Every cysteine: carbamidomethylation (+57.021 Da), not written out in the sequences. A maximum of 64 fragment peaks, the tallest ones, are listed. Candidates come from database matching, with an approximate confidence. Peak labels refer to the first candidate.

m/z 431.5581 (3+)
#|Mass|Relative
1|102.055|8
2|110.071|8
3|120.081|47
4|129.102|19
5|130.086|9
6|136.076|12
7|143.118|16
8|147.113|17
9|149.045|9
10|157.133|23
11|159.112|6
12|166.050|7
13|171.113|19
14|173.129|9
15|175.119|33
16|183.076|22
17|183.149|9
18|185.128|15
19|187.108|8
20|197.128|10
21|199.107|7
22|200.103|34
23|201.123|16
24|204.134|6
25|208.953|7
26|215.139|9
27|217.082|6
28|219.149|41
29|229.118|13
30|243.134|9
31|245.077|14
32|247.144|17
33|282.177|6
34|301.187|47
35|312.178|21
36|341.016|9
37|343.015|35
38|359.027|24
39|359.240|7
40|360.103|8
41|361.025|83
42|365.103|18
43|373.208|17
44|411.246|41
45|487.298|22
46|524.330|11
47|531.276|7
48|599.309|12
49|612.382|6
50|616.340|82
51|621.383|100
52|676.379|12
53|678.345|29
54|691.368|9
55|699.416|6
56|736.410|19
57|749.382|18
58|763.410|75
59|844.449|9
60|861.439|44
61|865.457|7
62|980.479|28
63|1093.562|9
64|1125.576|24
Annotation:
- y(5), 621.38
- y(3), 411.25
- b(2), 200.10
- y(1), 175.12
- y(8), 980.48
- b(2)-17, 183.08
- y(2), 312.18
- y(6), 736.41
- y(4), 524.33
- y(9), 1093.56
- Imm-H, 110.07
- DED internal, 360.10
- Imm-E, 102.06
- y(7), 865.46
Matches: {"AQLDEDPIVHR": "99%"}
Mods: none; Matched intensity: 26%; Bonds covered: 9 of 10; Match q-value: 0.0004; Residues the ladder does not order: A1-Q2

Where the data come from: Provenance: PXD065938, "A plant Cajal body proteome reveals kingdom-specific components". The sample originates from Nicotiana benthamiana. Experimental condition: material: leaf nuclear fractions and isolated Cajal bodies; extract: fluorescence-activated sorted nuclei and particles, crosslink reversed; method: label-free, Orbitrap Exploris 480, top20 HCD; pooled peak list. Proteins were subjected to digestion with trypsin. These are deconvoluted peaks, so an ion of higher charge, the precursor included, can appear at its 1+ m/z.